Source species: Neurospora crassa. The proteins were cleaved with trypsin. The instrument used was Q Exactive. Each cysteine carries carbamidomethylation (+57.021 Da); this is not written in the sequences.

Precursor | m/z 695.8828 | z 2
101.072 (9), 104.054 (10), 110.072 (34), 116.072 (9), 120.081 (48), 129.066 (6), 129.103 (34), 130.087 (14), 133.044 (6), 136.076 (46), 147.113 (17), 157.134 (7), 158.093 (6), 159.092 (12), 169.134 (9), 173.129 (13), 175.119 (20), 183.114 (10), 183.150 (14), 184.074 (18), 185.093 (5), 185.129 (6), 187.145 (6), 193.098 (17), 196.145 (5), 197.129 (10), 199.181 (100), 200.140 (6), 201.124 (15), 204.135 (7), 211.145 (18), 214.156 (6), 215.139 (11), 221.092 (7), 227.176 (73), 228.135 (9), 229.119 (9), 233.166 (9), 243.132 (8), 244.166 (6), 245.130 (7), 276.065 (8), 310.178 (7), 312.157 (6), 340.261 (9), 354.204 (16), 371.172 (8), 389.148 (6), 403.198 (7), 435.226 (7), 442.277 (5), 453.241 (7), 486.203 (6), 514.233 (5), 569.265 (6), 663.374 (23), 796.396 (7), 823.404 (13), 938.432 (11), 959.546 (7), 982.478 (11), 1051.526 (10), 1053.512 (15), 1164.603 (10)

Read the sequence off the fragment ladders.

The neutral mass calculated from the precursor m/z 695.8828 and charge 2+ is 1389.751 Da.

y series from the C-terminal end, starting value H2O + H+ (19.018):
y1 147.113: +128.095 = K
y2 310.178: +163.065 = Y
y3 453.241: +143.063 = E(+14.02)
y5 663.374: +210.133 = a gap that may be L/I + P (this step gives no order)
y6 823.404: +160.030 = C(+57.02)
y7 938.432: +115.028 = D
y8 1051.526: +113.094 = L/I
y9 1164.603: +113.077 = L/I
Step from the last y ion to MH+: 226.16 = tentatively L/I + L/I

Here is the b series, read from the N-terminus and starting from a proton (1.007):
b2 227.176: +226.169 = tentatively L/I + L/I
b3 340.261: +113.085 = L/I

That gives (226.169 Da)LLDC(210.133 Da)E[+14.0157]YK; these steps do not settle the rest. I and L are not distinguished.

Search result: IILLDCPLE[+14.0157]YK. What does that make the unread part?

226.169 Da is II, whose residues add up to 226.168.
210.133 Da is PL, whose residues add up to 210.137.
Whole peptide: calculated 1389.758 Da, measured 1389.751.

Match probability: 0.90
Interpreted peaks: y1 at 147.113, y2 at 310.178, y3 at 453.241, y5 at 663.374, y6 at 823.404, y7 at 938.432, y8 at 1051.526, y9 at 1164.603, b2 at 227.176, b3 at 340.261, y1-H2O at 129.103, y1-NH3 at 130.087, y3-H2O at 435.226, y6-H2O^2 at 403.198, a2 at 199.181, internal-PLE[+14.0157] at 354.204, internal-LDC at 389.148, internal-LDCP at 486.203, internal-CPLE[+14.0157] at 514.233, imm. C(cam) at 133.044, imm. Y at 136.076